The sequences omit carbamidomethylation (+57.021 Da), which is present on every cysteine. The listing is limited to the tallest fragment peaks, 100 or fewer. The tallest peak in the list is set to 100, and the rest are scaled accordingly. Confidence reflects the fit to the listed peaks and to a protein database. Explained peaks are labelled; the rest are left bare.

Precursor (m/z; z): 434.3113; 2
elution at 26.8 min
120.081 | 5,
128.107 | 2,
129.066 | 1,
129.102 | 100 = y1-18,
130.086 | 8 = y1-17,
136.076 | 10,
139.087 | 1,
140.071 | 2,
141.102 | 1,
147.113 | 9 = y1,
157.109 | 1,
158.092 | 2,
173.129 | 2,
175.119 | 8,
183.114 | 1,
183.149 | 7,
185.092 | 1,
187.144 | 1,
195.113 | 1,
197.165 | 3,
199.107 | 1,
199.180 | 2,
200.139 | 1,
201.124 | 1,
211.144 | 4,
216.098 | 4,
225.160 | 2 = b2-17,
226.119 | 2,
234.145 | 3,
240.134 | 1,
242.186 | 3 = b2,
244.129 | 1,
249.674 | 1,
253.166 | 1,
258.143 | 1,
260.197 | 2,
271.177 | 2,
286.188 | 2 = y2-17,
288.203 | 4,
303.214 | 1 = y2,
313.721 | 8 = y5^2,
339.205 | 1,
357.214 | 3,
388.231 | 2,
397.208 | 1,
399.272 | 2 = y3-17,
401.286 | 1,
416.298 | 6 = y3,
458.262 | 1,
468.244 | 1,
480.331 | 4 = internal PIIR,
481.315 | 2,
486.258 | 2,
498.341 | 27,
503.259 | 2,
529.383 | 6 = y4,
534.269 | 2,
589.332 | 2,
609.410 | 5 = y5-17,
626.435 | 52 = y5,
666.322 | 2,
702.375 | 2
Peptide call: LKPIIRK
Chance of being right: 0.70
Runners-up: KLKPIIR [0.10]
Observed mass: 866.608 Da

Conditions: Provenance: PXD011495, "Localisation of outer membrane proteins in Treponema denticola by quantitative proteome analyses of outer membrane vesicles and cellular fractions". Source species: Treponema denticola ATCC 35405. Sample details: strain: ATCC 35405. The protease here was trypsin. Mass spectrometer: Q Exactive. Fragmentation method: HCD.